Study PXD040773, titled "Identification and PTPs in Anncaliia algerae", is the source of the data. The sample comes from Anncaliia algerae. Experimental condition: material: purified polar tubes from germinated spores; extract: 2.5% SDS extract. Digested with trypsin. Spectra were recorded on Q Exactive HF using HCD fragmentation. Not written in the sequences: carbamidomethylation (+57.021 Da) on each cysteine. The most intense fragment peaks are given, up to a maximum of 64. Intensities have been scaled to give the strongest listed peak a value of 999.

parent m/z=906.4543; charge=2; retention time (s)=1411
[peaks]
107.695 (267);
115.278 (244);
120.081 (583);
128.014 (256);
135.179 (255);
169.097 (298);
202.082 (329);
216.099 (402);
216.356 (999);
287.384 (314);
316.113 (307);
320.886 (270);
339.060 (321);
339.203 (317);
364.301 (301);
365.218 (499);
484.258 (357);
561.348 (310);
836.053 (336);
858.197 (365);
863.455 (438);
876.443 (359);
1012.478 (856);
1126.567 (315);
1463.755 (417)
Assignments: 1012.48 = y9+, 1463.76 = y14+, 202.08 = b2+ +NS, 316.11 = internal-GEE, 339.20 = internal-PAVA, 120.08 = imm F
Peptide matches:
* NSFPAVAIHSGLQGEER (0.60)
Measured neutral mass: 1810.894 Da